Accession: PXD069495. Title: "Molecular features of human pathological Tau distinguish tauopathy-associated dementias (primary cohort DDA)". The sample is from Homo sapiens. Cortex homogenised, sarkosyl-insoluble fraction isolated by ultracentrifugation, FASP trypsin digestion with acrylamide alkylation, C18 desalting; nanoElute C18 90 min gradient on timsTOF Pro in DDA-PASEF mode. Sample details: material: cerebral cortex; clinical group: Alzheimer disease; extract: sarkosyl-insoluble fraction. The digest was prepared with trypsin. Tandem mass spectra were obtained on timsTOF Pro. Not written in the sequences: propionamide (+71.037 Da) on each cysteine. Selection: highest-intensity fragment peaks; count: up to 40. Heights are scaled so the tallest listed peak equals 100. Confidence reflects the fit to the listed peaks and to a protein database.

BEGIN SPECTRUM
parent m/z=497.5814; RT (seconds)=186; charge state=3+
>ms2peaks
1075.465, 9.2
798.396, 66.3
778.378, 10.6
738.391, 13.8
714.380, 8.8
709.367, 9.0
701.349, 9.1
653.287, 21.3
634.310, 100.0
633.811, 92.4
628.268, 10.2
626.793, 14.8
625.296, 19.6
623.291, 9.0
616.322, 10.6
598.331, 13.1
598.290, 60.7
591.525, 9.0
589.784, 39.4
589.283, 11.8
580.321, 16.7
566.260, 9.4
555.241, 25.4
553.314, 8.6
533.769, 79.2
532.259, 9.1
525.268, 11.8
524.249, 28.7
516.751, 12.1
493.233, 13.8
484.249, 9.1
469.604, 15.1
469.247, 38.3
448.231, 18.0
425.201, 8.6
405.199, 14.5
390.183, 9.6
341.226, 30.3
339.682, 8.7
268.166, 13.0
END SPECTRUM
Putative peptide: [Glu->pyro-Glu]-ELAEEKREGYER 70% or none of these 30%
Neutral mass: 1489.722 Da
Fragment matches: 268.166 is a3, 405.199 is y6++, 425.201 is b4, 469.247 is y7++, 484.249 is b8++, 524.249 is y4, 533.769 is y8++, 589.283 is y9-H2O++, 589.784 is y9-NH3++, 598.290 is y9++, 625.296 is y10-NH3++, 633.811 is y10++, 634.310 is y10++ iso1, 653.287 is y5